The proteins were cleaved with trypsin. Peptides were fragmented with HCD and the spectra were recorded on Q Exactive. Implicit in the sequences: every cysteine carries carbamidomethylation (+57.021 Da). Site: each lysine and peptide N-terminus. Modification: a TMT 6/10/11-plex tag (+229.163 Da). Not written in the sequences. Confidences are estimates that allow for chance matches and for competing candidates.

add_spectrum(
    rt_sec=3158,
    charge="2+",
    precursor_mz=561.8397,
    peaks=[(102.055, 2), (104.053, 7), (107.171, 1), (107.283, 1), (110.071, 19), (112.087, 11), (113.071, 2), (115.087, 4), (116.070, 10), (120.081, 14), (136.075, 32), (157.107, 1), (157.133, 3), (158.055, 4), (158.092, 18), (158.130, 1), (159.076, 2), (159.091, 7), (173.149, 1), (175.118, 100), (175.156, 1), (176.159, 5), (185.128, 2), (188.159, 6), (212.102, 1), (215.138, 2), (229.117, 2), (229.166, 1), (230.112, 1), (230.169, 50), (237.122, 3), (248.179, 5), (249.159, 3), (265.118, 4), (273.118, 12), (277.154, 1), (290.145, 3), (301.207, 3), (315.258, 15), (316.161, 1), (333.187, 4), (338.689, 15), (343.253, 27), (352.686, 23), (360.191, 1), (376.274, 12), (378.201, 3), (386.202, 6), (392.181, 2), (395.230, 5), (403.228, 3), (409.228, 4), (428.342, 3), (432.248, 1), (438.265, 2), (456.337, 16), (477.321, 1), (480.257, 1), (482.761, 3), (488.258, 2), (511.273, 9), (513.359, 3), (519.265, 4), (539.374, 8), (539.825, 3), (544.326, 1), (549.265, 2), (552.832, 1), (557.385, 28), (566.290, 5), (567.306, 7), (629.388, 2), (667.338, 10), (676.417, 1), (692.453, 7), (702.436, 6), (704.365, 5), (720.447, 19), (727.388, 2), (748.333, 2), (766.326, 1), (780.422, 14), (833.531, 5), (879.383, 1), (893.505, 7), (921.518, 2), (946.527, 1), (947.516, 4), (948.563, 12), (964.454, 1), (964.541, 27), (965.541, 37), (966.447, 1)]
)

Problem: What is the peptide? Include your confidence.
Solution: LLTYLDR, 0.99

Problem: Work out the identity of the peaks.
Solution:
| m/z | ion |
|---|---|
| 112.087 | immonium R-NH3 |
| 136.075 | immonium Y |
| 157.107 | y1-H2O |
| 158.092 | y1-NH3 |
| 175.118 | y1 |
| 215.138 | int(LT) |
| 229.117 | int(LD) |
| 230.169 | tag ion |
| 237.122 | int(TY-CO) |
| 249.159 | int(YL-CO) |
| 265.118 | int(TY) |
| 273.118 | y2-NH3 |
| 277.154 | int(YL) |
| 290.145 | y2 |
| 315.258 | a1 |
| 343.253 | b1 |
| 360.191 | int(LTY-H2O) |
| 378.201 | int(LTY) |
| 386.202 | y3-NH3 |
| 392.181 | int(YLD) |
| 403.228 | y3 |
| 428.342 | a2 |
| 456.337 | b2 |
| 539.374 | b3-H2O |
| 549.265 | y4-NH3 |
| 552.832 | parent-H2O(2+) |
| 557.385 | b3 |
| 566.290 | y4 |
| 667.338 | y5 |
| 692.453 | a4 |
| 702.436 | b4-H2O |
| 720.447 | b4 |
| 780.422 | y6 |
| 833.531 | b5 |
| 948.563 | b6 |

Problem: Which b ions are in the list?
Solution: b1, b2, b3, b4, b5 and b6.

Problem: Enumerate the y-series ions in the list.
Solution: y1, y2, y3, y4, y5 and y6.

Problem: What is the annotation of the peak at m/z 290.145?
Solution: At m/z 290.145 the ion is y2, which denotes the last 2 residues (DR), charge 1+.

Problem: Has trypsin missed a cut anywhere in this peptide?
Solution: No missed sites.